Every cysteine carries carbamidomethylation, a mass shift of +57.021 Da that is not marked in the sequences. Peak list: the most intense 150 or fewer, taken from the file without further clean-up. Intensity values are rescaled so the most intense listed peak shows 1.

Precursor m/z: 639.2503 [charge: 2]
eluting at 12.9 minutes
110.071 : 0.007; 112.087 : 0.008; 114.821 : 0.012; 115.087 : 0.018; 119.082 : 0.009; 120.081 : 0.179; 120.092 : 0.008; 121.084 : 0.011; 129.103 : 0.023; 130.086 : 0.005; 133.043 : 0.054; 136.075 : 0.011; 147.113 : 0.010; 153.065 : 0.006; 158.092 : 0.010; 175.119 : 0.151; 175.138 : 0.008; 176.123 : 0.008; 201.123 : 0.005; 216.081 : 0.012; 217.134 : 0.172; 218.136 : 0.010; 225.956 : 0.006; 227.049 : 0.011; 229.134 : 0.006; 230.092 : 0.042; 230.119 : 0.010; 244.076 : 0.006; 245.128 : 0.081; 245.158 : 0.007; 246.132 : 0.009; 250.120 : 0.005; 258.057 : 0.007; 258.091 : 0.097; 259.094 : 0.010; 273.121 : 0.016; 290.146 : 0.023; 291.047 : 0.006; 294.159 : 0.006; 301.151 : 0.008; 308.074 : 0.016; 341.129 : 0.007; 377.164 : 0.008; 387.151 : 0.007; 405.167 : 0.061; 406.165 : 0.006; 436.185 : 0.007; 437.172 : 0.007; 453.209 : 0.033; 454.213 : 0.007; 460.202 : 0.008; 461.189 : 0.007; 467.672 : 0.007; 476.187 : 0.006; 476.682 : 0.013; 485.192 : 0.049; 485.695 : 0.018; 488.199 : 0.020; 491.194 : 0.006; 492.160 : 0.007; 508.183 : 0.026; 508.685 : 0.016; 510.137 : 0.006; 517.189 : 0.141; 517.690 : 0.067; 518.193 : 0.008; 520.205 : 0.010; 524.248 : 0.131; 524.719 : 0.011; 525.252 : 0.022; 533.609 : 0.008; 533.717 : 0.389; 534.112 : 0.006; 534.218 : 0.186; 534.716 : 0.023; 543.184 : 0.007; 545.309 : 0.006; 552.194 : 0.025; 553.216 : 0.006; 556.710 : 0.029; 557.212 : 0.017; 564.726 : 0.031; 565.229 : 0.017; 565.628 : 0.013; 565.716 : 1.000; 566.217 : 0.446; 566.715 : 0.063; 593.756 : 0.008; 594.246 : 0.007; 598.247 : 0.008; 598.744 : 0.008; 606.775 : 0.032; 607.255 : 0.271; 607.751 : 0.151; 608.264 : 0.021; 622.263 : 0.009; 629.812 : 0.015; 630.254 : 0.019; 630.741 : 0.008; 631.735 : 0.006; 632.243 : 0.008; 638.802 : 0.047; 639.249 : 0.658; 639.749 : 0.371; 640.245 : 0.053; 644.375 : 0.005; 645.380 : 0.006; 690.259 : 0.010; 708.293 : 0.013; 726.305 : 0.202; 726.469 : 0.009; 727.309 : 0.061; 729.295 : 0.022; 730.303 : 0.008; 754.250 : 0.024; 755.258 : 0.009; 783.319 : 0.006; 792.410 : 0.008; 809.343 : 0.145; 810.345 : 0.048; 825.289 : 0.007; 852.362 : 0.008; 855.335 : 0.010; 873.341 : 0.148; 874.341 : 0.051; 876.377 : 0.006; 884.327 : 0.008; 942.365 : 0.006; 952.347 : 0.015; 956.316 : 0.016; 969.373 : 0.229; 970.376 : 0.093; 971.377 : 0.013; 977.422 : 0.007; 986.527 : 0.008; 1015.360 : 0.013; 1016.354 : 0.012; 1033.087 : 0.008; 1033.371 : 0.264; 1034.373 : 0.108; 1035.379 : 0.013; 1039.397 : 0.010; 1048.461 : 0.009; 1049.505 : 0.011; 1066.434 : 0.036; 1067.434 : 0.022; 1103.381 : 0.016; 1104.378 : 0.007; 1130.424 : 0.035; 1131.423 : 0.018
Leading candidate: FPCM[+15.9949]SDAYDR, probability 99%
Mods: oxidation on M4
Chemical formula: C53H76N14O19S2
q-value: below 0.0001
Marked peaks:
ion	m/z
y9^2+	565.716
precursor^2+	639.249
y9^2+ isotope	566.217
y9-64^2+	533.717
precursor^2+ isotope	639.749
precursor-64^2+	607.255
y8	1033.371
y8-64	969.373
y6	726.305
y9-64^2+ isotope	534.218
Imm-F	120.081
a2	217.134
y1	175.119
precursor-64^2+ isotope	607.751
y7	873.341
y7-64	809.343
y8^2+	517.189
y4	524.248
y8 isotope	1034.373
internal-PC	258.091
y8-64 isotope	970.376
b2	245.128
y8^2+ isotope	517.690
y9^2+ 2nd isotope	566.715
y6 isotope	727.309
Imm-C(cam)	133.043
precursor^2+ 2nd isotope	640.245
y7 isotope	874.341
y8-64^2+	485.192
y7-64 isotope	810.345
y9	1130.424
y3	453.209
y9-18^2+	556.710
y8-18^2+	508.183
b4	552.194
b6	754.250
y9-64^2+ 2nd isotope	534.716
y2	290.146
y4 isotope	525.252
b4-64	488.199
y8-64^2+ isotope	485.695
y9 isotope	1131.423
y9-18^2+ isotope	557.212
y8-18^2+ isotope	508.685
internal-CM[+15.9949]	308.074
b9	1103.381
y2-17	273.121
y8 2nd isotope	1035.379
y8-18	1015.360
y8-64 2nd isotope	971.377
y6-18	708.293
y8-18 isotope	1016.354
Imm-F isotope	121.084
Imm-Y	136.075
a2 isotope	218.136
internal-PC isotope	259.094
b6-64	690.259
y1-17	158.092
y7-18	855.335
b6 isotope	755.258
b2 isotope	246.132
precursor-17^2+	630.741
y8^2+ 2nd isotope	518.193
Imm-R-17	112.087
y1 isotope	176.123
a3	377.164
b3-18	387.151
y3 isotope	454.213
b7	825.289
b9 isotope	1104.378
y7^2+	437.172
y3-17	436.185
internal-PCM[+15.9949]S	492.160

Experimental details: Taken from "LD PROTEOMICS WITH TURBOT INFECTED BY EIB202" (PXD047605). Biological source: Scophthalmus maximus. Sample details: material: liver lipid droplets; time: 48 hours post-injection; treatment: PBS injection (control). The digestion used trypsin. Spectra were acquired by HCD fragmentation; the instrument was Q Exactive HF.